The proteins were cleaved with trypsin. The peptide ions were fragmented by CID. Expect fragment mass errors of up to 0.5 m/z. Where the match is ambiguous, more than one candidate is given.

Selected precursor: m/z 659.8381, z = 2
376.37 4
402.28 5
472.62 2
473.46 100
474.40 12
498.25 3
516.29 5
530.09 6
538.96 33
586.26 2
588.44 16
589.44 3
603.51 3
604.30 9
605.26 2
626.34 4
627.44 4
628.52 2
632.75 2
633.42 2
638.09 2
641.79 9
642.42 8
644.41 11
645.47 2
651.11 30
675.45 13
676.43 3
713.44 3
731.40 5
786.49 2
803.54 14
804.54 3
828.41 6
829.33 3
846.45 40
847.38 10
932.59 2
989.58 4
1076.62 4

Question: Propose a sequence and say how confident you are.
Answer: LESGEQSDPK[TMT6plex], firm

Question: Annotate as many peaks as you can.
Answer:
  376.37 y1
  402.28 y5^2
  473.46 y2
  474.40 y2+i
  498.25 b5-H2O
  516.29 b5
  538.96 y8^2
  588.44 y3
  589.44 y3+i
  603.51 y9^2
  626.34 b6-H2O
  627.44 b6-NH3
  628.52 b6-NH3+i
  644.41 b6
  645.47 b6+i
  651.11 p-H2O^2
  675.45 y4
  676.43 y4+i
  713.44 b7-H2O
  731.40 b7
  786.49 y5-NH3
  803.54 y5
  804.54 y5+i
  828.41 b8-H2O
  846.45 b8
  847.38 b8+i
  932.59 y6
  989.58 y7
  1076.62 y8

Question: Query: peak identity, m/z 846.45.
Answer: Ion b8 is the peak at m/z 846.45: the first 8 residues (LESGEQSD), charge 1+.